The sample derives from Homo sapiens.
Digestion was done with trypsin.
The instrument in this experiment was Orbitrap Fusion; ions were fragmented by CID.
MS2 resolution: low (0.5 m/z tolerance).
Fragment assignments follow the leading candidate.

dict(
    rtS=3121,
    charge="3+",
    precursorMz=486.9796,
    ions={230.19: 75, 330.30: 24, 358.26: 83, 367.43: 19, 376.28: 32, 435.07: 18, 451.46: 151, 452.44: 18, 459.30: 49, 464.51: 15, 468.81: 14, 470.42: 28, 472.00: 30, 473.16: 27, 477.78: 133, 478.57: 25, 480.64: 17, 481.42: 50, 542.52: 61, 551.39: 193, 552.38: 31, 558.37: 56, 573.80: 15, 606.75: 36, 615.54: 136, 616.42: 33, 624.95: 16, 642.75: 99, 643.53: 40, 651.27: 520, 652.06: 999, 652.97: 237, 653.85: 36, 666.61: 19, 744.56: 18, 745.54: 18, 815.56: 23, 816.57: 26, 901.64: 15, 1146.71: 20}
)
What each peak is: 376.28 y1 +K(tmt); 901.64 y4 +PAK(tmt); 451.46 y4^2+; 551.39 y6^2+ +EA; 358.26 b1 +(tmt)-Q; 558.37 b3 +EA; 470.42 b2-NH3; 330.30 a1; 459.30 a2
Peptide candidates:
1. (tmt)-QEAPAK(tmt)K(tmt), 0.90
Mods: a TMT 6/10/11-plex tag on the N-terminus, a TMT 6/10/11-plex tag on K6 and a TMT 6/10/11-plex tag on K7; Theoretical neutral mass: 1457.9174 Da; Precursor mass error: -0.3 ppm; Bond coverage: 3 of 6; Source protein: Ribosome-binding protein 1 (RRBP1, Q9P2E9)